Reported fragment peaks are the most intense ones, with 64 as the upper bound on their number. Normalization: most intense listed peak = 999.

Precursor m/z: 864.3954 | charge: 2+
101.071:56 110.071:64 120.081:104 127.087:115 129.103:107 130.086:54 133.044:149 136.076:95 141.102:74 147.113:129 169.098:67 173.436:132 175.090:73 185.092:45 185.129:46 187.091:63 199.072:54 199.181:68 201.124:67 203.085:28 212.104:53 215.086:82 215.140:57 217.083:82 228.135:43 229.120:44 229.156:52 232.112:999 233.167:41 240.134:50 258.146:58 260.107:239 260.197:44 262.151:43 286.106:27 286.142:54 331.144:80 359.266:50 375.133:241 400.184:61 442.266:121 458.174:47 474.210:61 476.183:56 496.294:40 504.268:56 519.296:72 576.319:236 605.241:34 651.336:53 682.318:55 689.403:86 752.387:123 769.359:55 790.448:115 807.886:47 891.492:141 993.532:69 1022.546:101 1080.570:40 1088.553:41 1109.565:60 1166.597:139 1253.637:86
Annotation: 147.113 = y_1 | 752.387 = y_6 | 129.103 = y_1-H2O | 120.081 = imm F | 175.090 = a_2 | 993.532 = y_9 | 504.268 = y_4 | 130.086 = y_1-NH3 | 651.336 = y_5 | 260.197 = y_2 | 1080.570 = y_10 | 203.085 = b_2
Ranking: {"AMDTDNSGAITFDELK": "90%"}
Mods: none; Formula: C72H114N18O29S; Error: +2.5 ppm; Explained intensity: 15%; Neutral mass: 1726.776 Da

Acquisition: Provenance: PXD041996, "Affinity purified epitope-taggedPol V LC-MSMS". The biological material was derived from Arabidopsis thaliana. Sample details: strain: T87 cell line; material: cultured cells; genotype: stably expressing 3xFLAG-10xHis-NRPE1 and GFP; extract: anti-FLAG affinity purified Pol V complex; medium: JPL3 medium. The digesting enzyme was trypsin. Instrument and fragmentation method: Q Exactive, HCD.